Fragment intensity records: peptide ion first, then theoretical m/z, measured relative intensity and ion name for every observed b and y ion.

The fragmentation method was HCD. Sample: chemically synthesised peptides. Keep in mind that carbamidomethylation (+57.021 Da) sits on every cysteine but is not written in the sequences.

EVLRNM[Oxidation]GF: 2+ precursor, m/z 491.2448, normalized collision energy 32
166.086[57] y(1)
223.108[34] y(2)
229.118[20] b(2)
370.143[4] y(3)
498.303[8] b(4)
612.346[9] b(5)
640.287[43] y(5)
753.371[100] y(6)
759.382[7] b(6)
816.403[13] b(7)
852.440[8] y(7)

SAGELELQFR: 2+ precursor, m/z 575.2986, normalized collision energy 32
159.076[43] b(2)
175.119[20] y(1)
216.098[27] b(3)
322.187[11] y(2)
345.140[19] b(4)
450.246[27] y(3)
563.330[60] y(4)
692.373[90] y(5)
805.457[100] y(6)
934.499[25] y(7)
991.521[97] y(8)

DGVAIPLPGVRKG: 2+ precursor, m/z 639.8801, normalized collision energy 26
272.124[20] b(3)
307.193[1] y(6)^2+
343.161[62] b(4)
412.261[9] y(8)^2+
456.245[19] b(5)
468.803[6] y(9)^2+
504.322[4] y(10)^2+
553.298[2] b(6)
582.367[3] y(12)^2+
613.378[11] y(6)
666.382[1] b(7)
726.462[2] y(7)
823.515[100] y(8)
936.599[4] y(9)
1007.636[5] y(10)

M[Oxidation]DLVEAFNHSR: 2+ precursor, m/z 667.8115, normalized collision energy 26
175.119[3] y(1)
262.151[10] y(2)
263.070[45] b(2)
376.154[73] b(3)
399.210[8] y(3)
430.704[3] y(7)^2+
475.222[19] b(4)
480.238[4] y(8)^2+
513.253[14] y(4)
536.780[17] y(9)^2+
594.294[1] y(10)^2+
604.265[4] b(5)
660.321[30] y(5)
675.302[5] b(6)
731.358[43] y(6)
860.401[100] y(7)
959.469[65] y(8)
1072.553[12] y(9)
1187.580[5] y(10)

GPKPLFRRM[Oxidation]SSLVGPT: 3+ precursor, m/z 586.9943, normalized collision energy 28
120.066[2] y(1)
155.081[15] b(2)
217.118[36] y(2)
274.140[19] y(3)
283.176[4] b(3)
373.208[1] y(4)
637.345[1] b(11)^2+
693.887[11] b(12)^2+
738.903[39] y(13)^2+
743.422[46] b(13)^2+
771.932[100] b(14)^2+
802.951[9] y(14)^2+

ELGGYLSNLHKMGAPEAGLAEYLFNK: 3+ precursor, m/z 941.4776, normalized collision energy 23
676.348[100] y(12)^2+
736.372[50] b(14)^2+
884.451[25] y(7)
913.449[25] b(18)^2+
1054.557[25] y(9)
1070.031[25] b(21)^2+
1095.554[25] y(20)^2+
1152.096[25] y(21)^2+
1290.649[50] y(24)^2+
1351.689[50] y(12)
1471.736[25] b(14)